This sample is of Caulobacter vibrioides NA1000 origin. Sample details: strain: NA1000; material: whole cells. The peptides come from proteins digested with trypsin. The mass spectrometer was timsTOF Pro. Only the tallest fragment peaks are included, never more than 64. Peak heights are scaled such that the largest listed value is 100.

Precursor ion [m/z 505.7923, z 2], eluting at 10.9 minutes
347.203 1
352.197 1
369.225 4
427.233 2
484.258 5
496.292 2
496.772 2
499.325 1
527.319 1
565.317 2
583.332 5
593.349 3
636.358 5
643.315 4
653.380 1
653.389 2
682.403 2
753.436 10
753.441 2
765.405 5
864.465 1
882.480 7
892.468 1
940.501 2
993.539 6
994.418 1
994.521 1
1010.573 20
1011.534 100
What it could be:
1. KEAVVHATR 0.99
Theoretical neutral mass: 1009.5669 Da; Matched intensity: 28%; Bonds covered: 6 of 8; From protein: Type I secretion protein CdzB, adaptor (cdzB, A0A0H3C5E3); Taxon: Caulobacter vibrioides; Observed mass: 1009.570 Da
Peak assignments: 347.203 y3, 484.258 y4, 583.332 y5, 682.403 y6, 753.436 y7, 882.480 y8, 527.319 b5, 565.317 y5-H2O, 864.465 y8-H2O, 499.325 a5, 1010.573 parent
Another precursor seems to contribute: ASAEAGRPPR [z=2] - 369.225 y3, 643.315 b7, 653.380 y6, 940.501 y9